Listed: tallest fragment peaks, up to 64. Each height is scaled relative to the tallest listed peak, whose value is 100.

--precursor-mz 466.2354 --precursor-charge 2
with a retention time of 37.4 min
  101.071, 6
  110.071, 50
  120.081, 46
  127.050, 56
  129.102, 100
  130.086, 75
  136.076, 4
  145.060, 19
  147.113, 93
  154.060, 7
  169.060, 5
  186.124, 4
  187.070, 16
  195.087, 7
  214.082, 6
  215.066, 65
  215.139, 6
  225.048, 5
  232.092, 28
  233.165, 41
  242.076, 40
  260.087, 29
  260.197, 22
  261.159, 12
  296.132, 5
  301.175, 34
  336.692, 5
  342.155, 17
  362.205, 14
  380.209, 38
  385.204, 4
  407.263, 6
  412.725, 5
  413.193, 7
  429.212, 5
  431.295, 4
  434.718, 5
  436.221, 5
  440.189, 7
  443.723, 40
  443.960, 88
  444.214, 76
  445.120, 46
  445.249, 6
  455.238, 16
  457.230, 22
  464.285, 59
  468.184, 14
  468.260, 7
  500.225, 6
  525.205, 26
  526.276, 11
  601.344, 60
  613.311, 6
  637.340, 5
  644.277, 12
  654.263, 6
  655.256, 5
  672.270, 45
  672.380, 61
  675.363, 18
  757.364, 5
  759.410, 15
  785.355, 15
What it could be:
1. (+57.02)-DSAHGFLK: more likely than not
2. D(+57.02)SAHGFLK: less likely
Too few site-determining ions to place the modification firmly.
Protein's organism: Homo sapiens | Observed mass: 930.456 Da
Fragment annotation for the first candidate: 147.113: y1+; 260.197: y2+; 407.263: y3+; 464.285: y4+; 601.344: y5+; 301.175: y5++; 672.380: y6+; 336.692: y6++; 759.410: y7+; 380.209: y7++; 260.087: b2+; 468.184: b4+; 525.205: b5+; 672.270: b6+; 785.355: b7+; 129.102: y1-H2O+; 130.086: y1-NH3+; 242.076: b2-H2O+; 654.263: b6-H2O+; 145.060: a1+; 232.092: a2+; 440.189: a4+; 644.277: a6+; 757.364: a7+; 457.230: precursor-H2O++; 195.087: HG internal; 233.165: FL-CO internal; 261.159: FL internal; 296.132: SAH internal; 342.155: HGF internal; 413.193: AHGF internal; 455.238: HGFL internal; 110.071: H immonium; 120.081: F immonium

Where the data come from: Species sampled: Homo sapiens. Conditions of this sample: material: blood plasma; clinical group: intubated premature infant with lung injury. Proteins were digested with trypsin. These are HCD spectra acquired on Q Exactive.